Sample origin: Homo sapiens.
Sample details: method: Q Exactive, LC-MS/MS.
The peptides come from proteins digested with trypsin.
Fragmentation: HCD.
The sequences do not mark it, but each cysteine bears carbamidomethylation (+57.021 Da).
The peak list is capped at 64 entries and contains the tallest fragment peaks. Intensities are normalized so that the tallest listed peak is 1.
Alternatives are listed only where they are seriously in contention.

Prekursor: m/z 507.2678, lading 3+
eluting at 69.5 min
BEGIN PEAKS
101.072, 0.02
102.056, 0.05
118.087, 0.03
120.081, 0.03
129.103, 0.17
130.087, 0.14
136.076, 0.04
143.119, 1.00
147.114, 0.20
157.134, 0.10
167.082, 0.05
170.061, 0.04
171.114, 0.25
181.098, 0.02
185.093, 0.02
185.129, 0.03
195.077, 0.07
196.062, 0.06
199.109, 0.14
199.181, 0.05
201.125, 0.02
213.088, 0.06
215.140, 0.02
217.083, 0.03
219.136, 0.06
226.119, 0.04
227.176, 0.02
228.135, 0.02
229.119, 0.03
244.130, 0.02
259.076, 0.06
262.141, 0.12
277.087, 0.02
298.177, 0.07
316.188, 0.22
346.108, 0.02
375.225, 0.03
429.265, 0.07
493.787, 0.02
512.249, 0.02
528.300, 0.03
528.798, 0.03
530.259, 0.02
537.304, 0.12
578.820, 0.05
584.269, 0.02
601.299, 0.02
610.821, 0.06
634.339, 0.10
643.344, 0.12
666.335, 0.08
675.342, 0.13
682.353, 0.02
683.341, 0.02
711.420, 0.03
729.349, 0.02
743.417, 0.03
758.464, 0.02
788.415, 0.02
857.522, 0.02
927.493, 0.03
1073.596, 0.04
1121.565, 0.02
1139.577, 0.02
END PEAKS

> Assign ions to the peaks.
m/z 147.114: y1 +K
m/z 262.141: y2 +D
m/z 375.225: y3 +L
m/z 857.522: y7
m/z 429.265: y7^2+
m/z 493.787: y8^2+ +E
m/z 1073.596: y9 +S
m/z 537.304: y9^2+
m/z 610.821: y10^2+ +M(+15.99)
m/z 675.342: y11^2+ +E
m/z 171.114: b2 +GI
m/z 129.103: y1-H2O
m/z 130.087: y1-NH3
m/z 244.130: y2-H2O
m/z 528.300: y9-H2O^2+
m/z 578.820: y10-CH4SO^2+
m/z 643.344: y11-CH4SO^2+
m/z 666.335: y11-H2O^2+
m/z 143.119: a2
m/z 201.125: int(EV-CO)
m/z 217.083: int(SE)
m/z 228.135: int(LN)
m/z 229.119: int(EV)
m/z 259.076: int(EM(+15.99)-H2O)
m/z 277.087: int(EM(+15.99))
m/z 102.056: immonium E
m/z 528.798: y9-H2O^2+ M+1

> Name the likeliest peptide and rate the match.
1) GIEM(+15.99)SEVRLNLDK [almost certain]

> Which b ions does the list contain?
b2.